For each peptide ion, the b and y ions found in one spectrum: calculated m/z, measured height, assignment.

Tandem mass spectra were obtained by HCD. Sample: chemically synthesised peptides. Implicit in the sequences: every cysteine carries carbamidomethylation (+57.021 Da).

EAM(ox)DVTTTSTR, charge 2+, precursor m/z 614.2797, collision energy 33
175.119   4 (y1)
201.087   2 (b2)
276.167   3 (y2)
348.122   4 (b3)
363.199   8 (y3)
463.149   3 (b4)
464.246   11 (y4)
514.240   2 (y9^2)
562.218   1 (b5)
565.294   26 (y5)
666.342   100 (y6)
765.410   20 (y7)
880.437   35 (y8)
1027.472   3 (y9)

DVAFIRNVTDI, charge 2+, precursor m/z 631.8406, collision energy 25
132.102   23 (y1)
215.103   100 (b2)
247.129   73 (y2)
286.140   78 (b3)
348.177   33 (y3)
408.722   3 (b7^2)
433.208   30 (b4)
447.245   2 (y4)
458.256   7 (b8^2)
489.274   5 (y8^2)
508.780   15 (b9^2)
524.793   10 (y9^2)
546.292   7 (b5)
561.288   2 (y5)
566.293   9 (b10^2)
574.327   2 (y10^2)
702.393   12 (b6)
717.389   37 (y6)
816.436   12 (b7)
830.473   53 (y7)
915.505   58 (b8)
977.541   61 (y8)
1016.552   63 (b9)
1048.579   86 (y9)
1131.579   38 (b10)

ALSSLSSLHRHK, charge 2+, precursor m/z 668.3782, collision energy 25
147.113   51 (y1)
185.128   21 (b2)
272.160   17 (b3)
284.172   26 (y2)
359.193   17 (b4)
440.273   32 (y3)
489.286   15 (y8^2)
532.802   26 (y9^2)
559.309   14 (b6)
576.318   100 (y10^2)
577.332   50 (y4)
595.325   69 (b11^2)
632.860   19 (y11^2)
690.416   20 (y5)
777.448   38 (y6)
864.480   82 (y7)
896.484   21 (b9)
977.564   21 (y8)
1052.585   47 (b10)
1064.596   14 (y9)
1151.628   31 (y10)
1189.644   41 (b11)

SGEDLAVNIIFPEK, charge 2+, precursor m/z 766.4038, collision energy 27
145.061   10 (b2)
147.113   14 (y1)
274.103   16 (b3)
276.155   3 (y2)
373.208   100 (y3)
389.130   44 (b4)
502.214   23 (b5)
520.277   76 (y4)
573.251   27 (b6)
633.361   25 (y5)
672.320   14 (b7)
746.445   13 (y6)
786.363   5 (b8)
860.488   60 (y7)
899.447   21 (b9)
959.556   71 (y8)
1012.531   11 (b10)
1030.593   90 (y9)
1143.677   15 (y10)
1159.599   6 (b11)
1258.704   19 (y11)

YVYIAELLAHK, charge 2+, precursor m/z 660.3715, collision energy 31
147.113   4 (y1)
263.139   79 (b2)
284.172   24 (y2)
355.209   19 (y3)
391.232   2 (y7^2)
426.202   39 (b3)
447.774   4 (y8^2)
468.293   13 (y4)
529.306   25 (y9^2)
539.286   3 (b4)
578.840   4 (y10^2)
581.377   13 (y5)
610.324   2 (b5)
710.420   22 (y6)
739.366   2 (b6)
781.457   97 (y7)
852.450   2 (b7)
894.541   46 (y8)
965.534   1 (b8)
1057.604   100 (y9)
1156.672   5 (y10)
1173.630   1 (b10)

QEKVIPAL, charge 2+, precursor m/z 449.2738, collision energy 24
132.102   48 (y1)
203.139   9 (y2)
258.108   4 (b2)
299.682   1 (b5^2)
300.192   100 (y3)
348.208   12 (b6^2)
383.727   26 (b7^2)
386.203   2 (b3)
413.276   3 (y4)
485.272   8 (b4)
598.356   46 (b5)
640.439   6 (y6)
695.409   2 (b6)
766.446   31 (b7)
769.482   3 (y7)

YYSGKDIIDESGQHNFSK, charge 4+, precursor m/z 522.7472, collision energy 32
147.113   27 (y1)
234.145   19 (y2)
300.145   27 (b5^2)
316.661   9 (y5^2)
327.134   22 (b2)
357.658   4 (b6^2)
380.690   2 (y6^2)
381.213   10 (y3)
409.201   12 (y7^2)
452.717   42 (y8^2)
495.256   26 (y4)
517.239   28 (y9^2)
539.934   11 (y14^3)
558.941   16 (y15^3)
574.752   61 (y10^2)
587.952   100 (y16^3)
631.294   34 (y11^2)
632.315   33 (y5)
642.306   41 (y17^3)
687.836   9 (y12^2)
714.309   11 (b6)
745.350   22 (y13^2)
760.374   6 (y6)
809.397   8 (y14^2)
817.395   17 (y7)
827.393   20 (b7)
837.908   8 (y15^2)
881.424   4 (y16^2)
904.427   15 (y8)
1033.470   7 (y9)
1148.497   8 (y10)

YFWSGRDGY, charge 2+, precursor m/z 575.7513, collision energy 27
182.081   2 (y1)
239.103   1 (y2)
311.139   18 (b2)
354.130   1 (y3)
420.685   6 (y7^2)
485.214   1 (b8^2)
494.220   2 (y8^2)
497.218   2 (b3)
510.231   1 (y4)
567.252   13 (y5)
584.250   2 (b4)
654.284   42 (y6)
797.373   1 (b6)
840.363   100 (y7)
912.400   1 (b7)
969.421   1 (b8)
987.432   12 (y8)

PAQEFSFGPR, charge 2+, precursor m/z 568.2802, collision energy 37
169.097   39 (b2)
175.119   5 (y1)
272.172   5 (y2)
297.156   23 (b3)
329.193   20 (y3)
426.198   8 (b4)
476.262   16 (y4)
563.294   35 (y5)
573.267   1 (b5)
710.362   64 (y6)
839.405   73 (y7)
967.463   79 (y8)
1038.500   100 (y9)

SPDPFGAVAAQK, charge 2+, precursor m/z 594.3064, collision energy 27
147.113   10 (y1)
185.092   36 (b2)
275.171   6 (y2)
300.119   100 (b3)
346.208   9 (y3)
396.224   4 (y8^2)
397.172   5 (b4)
417.246   16 (y4)
444.751   80 (y9^2)
502.264   32 (y10^2)
516.314   11 (y5)
544.240   7 (b5)
550.790   30 (y11^2)
587.351   10 (y6)
601.262   3 (b6)
644.373   41 (y7)
672.299   4 (b7)
771.367   5 (b8)
791.441   21 (y8)
842.404   5 (b9)
888.494   98 (y9)
913.441   4 (b10)
1003.521   30 (y10)
1041.500   3 (b11)
1100.573   1 (y11)